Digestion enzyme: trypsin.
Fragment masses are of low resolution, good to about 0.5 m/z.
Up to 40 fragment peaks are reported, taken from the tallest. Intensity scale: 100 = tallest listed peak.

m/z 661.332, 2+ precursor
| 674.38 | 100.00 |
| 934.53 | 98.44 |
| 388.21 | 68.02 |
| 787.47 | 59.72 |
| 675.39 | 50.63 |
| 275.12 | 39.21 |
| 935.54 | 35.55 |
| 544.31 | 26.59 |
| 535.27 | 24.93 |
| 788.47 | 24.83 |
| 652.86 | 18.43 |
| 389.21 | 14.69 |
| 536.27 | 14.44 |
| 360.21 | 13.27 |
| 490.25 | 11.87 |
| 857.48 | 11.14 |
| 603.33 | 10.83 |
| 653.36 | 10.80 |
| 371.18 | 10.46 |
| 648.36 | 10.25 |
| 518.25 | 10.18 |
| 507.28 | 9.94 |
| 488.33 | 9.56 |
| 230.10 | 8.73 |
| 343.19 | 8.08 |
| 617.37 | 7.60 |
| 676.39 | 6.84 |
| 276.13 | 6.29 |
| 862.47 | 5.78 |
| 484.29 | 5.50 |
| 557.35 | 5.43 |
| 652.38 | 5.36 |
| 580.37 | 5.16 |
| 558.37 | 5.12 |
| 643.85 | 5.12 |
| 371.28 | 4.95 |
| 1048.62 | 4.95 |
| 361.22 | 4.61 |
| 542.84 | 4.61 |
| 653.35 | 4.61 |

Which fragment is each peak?
674.38 y6; 934.53 y8; 388.21 b3; 787.47 y7; 675.39 y6 iso1; 275.12 b2; 935.54 y8 iso1; 535.27 b4; 788.47 y7 iso1; 389.21 b3 iso1; 360.21 a3; 371.18 b3-NH3; 648.36 b5; 518.25 b4-NH3; 507.28 a4; 488.33 y4; 617.37 y5; 652.38 parent-H2O²⁺

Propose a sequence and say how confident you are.
C(cam)NIFIGEEALR
Match confidence: very high
Runners-up: nothing close

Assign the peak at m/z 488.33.
The identity of the m/z 488.33 peak is y4: the last 4 residues (EALR), charge 1+.